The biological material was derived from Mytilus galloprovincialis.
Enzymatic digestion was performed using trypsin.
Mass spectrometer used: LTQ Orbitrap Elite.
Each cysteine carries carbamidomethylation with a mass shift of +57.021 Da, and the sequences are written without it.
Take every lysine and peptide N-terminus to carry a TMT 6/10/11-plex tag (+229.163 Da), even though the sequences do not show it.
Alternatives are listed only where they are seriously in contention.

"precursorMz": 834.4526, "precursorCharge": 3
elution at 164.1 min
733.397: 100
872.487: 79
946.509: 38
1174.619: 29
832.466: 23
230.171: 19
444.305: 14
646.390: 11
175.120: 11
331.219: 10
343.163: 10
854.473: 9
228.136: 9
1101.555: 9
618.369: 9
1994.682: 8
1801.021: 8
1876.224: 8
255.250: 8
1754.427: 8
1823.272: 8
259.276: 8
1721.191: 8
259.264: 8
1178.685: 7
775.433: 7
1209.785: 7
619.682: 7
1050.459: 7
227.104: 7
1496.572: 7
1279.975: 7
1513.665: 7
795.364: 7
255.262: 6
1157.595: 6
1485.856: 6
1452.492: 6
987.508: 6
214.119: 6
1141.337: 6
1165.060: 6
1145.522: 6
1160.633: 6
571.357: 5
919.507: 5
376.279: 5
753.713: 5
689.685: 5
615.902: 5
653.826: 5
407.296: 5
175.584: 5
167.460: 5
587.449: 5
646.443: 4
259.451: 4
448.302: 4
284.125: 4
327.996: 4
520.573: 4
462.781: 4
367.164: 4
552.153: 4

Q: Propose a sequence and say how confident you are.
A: TISSDVNLDILNDPEGTVTLR (prob. 90%)

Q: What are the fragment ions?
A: y1+ 175.120, y6+ 646.390, y7+ 775.433, y8+ 872.487, y9+ 987.508, y10+ 1101.555, b1+ 331.219, b2+ 444.305, b4+ 618.369, b5+ 733.397, b6+ 832.466, b7+ 946.509, b9+ 1174.619, y5-H2O+ 571.357, y8-H2O+ 854.473, b9-NH3+ 1157.595, int VN 214.119, int PE 227.104, int NL 228.136, int PEG 284.125, int NLD 343.163, whole tag 230.171

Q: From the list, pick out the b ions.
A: b1, b2, b4, b5, b6, b7 and b9.

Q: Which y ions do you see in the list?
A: y1, y6, y7, y8, y9 and y10.

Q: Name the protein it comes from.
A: Vitellinogen open beta-sheet domain-containing protein (MGAL_10B011716, A0A8B6HL13), residues 2416 to 2436; the same sequence is also encoded elsewhere (other genes: 2).

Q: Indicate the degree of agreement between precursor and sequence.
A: Error +5.4 ppm vs. calculated m/z 834.4481.